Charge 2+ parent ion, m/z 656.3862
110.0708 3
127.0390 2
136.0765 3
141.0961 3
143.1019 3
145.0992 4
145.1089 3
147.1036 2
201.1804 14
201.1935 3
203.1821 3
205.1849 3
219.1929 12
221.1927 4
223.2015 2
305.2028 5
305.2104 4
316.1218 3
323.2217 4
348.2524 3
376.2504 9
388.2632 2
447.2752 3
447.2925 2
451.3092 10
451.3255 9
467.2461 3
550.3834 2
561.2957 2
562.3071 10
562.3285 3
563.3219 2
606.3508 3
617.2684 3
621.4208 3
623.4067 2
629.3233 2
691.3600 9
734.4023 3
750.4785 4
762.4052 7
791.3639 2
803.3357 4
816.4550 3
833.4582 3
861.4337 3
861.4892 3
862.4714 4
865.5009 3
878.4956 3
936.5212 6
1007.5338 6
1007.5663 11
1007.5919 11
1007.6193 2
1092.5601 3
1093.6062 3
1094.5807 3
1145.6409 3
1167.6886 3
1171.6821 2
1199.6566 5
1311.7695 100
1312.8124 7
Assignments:
- 562.3071: b3
- 376.2504: b1
- 451.3255: y1
- 691.3600: b4
- 762.4052: b5
- 936.5212: y6
- 750.4785: y4
- 348.2524: a1
- 734.4023: a5
- 865.5009: y5
- 621.4208: y3
- 550.3834: y2
- 447.2925: b2
Top hit: (+304.21)-AADEAVK(+304.21)
Posterior probability: 99%
Mass error: -5.9 ppm | Matched intensity: 19% | Backbone bonds with an ion: 6 of 6 | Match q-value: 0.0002 | Measured neutral mass: 1310.758 Da | Stretches of unproven order: none

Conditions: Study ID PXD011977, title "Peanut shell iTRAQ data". The sample originates from Arachis hypogaea. Proteomic identification and quantitation of peanut shells under different treatment conditions. Samples were iTRAQ-labelled, pooled into two multiplexed sets, and each set was separated into high-pH reversed-phase fractions analysed by LC-MS/MS. Protease for the digest: trypsin. The spectra were recorded on TripleTOF 5600.